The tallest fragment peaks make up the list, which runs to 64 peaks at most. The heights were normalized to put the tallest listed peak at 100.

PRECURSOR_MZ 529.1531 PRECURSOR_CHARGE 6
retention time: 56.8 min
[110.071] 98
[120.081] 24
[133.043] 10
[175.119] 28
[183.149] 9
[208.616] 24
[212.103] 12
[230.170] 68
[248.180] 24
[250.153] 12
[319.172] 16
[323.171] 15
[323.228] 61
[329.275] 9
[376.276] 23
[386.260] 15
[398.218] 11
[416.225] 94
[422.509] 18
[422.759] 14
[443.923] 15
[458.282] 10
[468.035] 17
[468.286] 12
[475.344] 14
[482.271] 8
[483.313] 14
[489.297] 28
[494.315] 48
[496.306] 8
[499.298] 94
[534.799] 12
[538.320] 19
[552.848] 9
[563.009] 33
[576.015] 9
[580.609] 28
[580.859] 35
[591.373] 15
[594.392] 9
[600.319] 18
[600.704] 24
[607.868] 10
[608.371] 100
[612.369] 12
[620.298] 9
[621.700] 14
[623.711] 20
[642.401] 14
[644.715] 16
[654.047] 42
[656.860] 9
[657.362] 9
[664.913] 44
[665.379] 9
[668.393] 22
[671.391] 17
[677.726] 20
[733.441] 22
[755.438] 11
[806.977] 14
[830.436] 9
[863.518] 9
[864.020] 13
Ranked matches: {"[TMT6plex]-TK[TMT6plex]IEGLDIHFIHVK[TMT6plex]PPQLPSGR": "near certain, 99%"}
Error: +0.2 ppm; Bond coverage: 11 of 21; Source protein: Epoxide hydrolase 1 (Ephx1, Q9D379); Protein's organism: Mus musculus; Measured neutral mass: 3168.875 Da
Ions assigned:
y1+	175.119
y3+	319.172
y4+	416.225
y4++	208.616
y6+	657.362
b5++	494.315
b7++	608.371
b8++	664.913
b9++	733.441
b9+++	489.297
b10++	806.977
b10+++	538.320
b11++	863.518
b11+++	576.015
b12+++	621.700
y4-H2O+	398.218
int PPQ	323.171
int HVK[TMT6plex]	594.392
imm(H)	110.071
imm(F)	120.081
whole tag	230.170
b11++ M+1	864.020

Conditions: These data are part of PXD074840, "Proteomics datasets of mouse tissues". Taxonomy: Mus musculus. Experimental condition: strain: C57BL/6N; sex: male and female mixed in TMT set. Digestion enzyme: trypsin. Note that the data were acquired on Orbitrap Exploris 240 with HCD fragmentation.